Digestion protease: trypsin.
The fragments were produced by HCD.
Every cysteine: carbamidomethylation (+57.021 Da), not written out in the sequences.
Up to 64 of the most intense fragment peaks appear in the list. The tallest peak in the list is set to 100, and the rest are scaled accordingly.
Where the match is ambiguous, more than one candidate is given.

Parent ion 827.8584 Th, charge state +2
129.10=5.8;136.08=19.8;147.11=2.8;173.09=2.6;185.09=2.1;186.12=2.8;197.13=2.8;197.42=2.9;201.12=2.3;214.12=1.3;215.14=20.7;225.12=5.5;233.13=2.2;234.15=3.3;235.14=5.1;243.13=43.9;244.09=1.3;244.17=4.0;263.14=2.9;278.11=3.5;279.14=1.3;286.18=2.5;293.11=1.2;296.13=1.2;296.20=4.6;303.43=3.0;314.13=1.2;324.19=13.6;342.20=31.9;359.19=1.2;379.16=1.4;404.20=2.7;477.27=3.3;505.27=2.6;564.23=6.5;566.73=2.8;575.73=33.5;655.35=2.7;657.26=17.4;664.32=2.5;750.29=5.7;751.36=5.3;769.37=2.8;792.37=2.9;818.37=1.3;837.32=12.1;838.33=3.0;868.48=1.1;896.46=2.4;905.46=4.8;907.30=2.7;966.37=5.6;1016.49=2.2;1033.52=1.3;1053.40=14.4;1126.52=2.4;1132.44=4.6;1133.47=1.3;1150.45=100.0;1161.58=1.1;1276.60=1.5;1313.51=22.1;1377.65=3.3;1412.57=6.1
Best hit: EIVYPSESGECCPK 0.99
Mass error: +0.5 ppm | Share of listed intensity explained: 82% | Backbone bonds with an ion: 10 of 13 | Order not fixed by the main ion series: E1-I2, G9-E10
Ions assigned: 147.11 (y1); 244.17 (y2); 564.23 (y4); 750.29 (y6); 837.32 (y7); 966.37 (y8); 1053.40 (y9); 1150.45 (y10); 575.73 (y10²⁺); 1313.51 (y11); 657.26 (y11²⁺); 1412.57 (y12); 243.13 (b2); 342.20 (b3); 505.27 (b4); 129.10 (y1-H2O); 1132.44 (y10-H2O); 566.73 (y10-H2O²⁺); 225.12 (b2-H2O); 324.19 (b3-H2O); 215.14 (a2); 477.27 (a4); 185.09 (internal-PS); 235.14 (internal-VY-CO); 263.14 (internal-VY); 296.13 (internal-PSE-H2O); 314.13 (internal-PSE); 136.08 (imm Y)